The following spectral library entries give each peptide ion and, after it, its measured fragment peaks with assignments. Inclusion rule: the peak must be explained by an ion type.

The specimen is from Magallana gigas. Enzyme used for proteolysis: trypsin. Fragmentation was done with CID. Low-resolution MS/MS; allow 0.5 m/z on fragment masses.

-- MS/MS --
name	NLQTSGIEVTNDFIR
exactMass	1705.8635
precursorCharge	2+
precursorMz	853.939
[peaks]
435.34; 0.08 y3
457.31; 0.08 b4
526.28; 0.10 b5-18
550.42; 0.11 y4
584.37; 0.07 b6-17
664.41; 0.33 y5
665.39; 0.09 y5 isotope
696.38; 0.21 b7-18
697.42; 0.23 b7-17
698.29; 0.07 b7-17 isotope
714.41; 0.22 b7
715.48; 0.07 b7 isotope
731.60; 0.26 y13-18^2+
740.58; 0.52 y13^2+
765.46; 0.77 y6
766.49; 0.28 y6 isotope
797.17; 0.10 y14^2+
825.50; 0.12 b8-18
843.37; 0.14 b8
844.85; 0.44 prec-18^2+
864.51; 0.39 y7
865.53; 0.14 y7 isotope
924.51; 0.13 b9-18
925.48; 0.14 b9-17
942.52; 0.24 b9
943.58; 0.12 b9 isotope
975.50; 0.07 y8-18
993.51; 1.00 y8
994.51; 0.32 y8 isotope
1025.55; 0.08 b10-18
1043.60; 0.12 b10
1044.60; 0.06 b10 isotope
1106.69; 0.18 y9
1107.66; 0.09 y9 isotope
1163.66; 0.44 y10
1164.62; 0.24 y10 isotope
1250.69; 0.38 y11
1251.72; 0.17 y11 isotope
1351.69; 0.32 y12
1352.73; 0.19 y12 isotope
1479.84; 0.06 y13
1532.85; 0.09 b14
1533.95; 0.07 b14 isotope
Chance of being right: 0.99

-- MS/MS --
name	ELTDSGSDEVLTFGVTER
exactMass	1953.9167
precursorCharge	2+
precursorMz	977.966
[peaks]
405.27; 0.17 y3
504.32; 0.09 y4
561.28; 0.67 y5
562.33; 0.10 y5 isotope
708.41; 0.52 y6
709.50; 0.11 y6 isotope
809.46; 1.00 y7
810.49; 0.19 y7 isotope
856.84; 0.14 y16^2+
916.37; 0.12 b9-18
922.51; 0.90 y8
923.54; 0.19 y8 isotope
934.39; 0.11 b9
1015.41; 0.22 b10-18
1021.57; 0.22 y9
1033.43; 0.24 b10
1128.53; 0.24 b11-18
1146.52; 0.25 b11
1150.58; 0.17 y10
1229.54; 0.17 b12-18
1247.57; 0.13 b12
1265.66; 0.16 y11
1352.72; 0.11 y12
1376.63; 0.15 b13-18
1394.64; 0.15 b13
1409.72; 0.13 y13
1496.64; 0.13 y14
1532.77; 0.07 b15-18
1550.69; 0.12 b15
1551.70; 0.07 b15 isotope
Chance of being right: 0.99

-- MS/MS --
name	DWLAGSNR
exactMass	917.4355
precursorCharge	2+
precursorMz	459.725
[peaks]
175.19; 0.09 y1
274.28; 0.11 a2
284.16; 0.14 b2-18
302.23; 0.54 b2
387.28; 0.05 a3
397.27; 0.05 b3-18
415.26; 0.58 b3
416.34; 0.04 b3 isotope
433.20; 0.76 y4
450.96; 1.00 prec-18^2+
486.27; 0.40 b4
504.26; 0.87 y5
505.38; 0.06 y5 isotope
543.25; 0.05 b5
617.35; 0.78 y6
618.36; 0.05 y6 isotope
Chance of being right: 0.99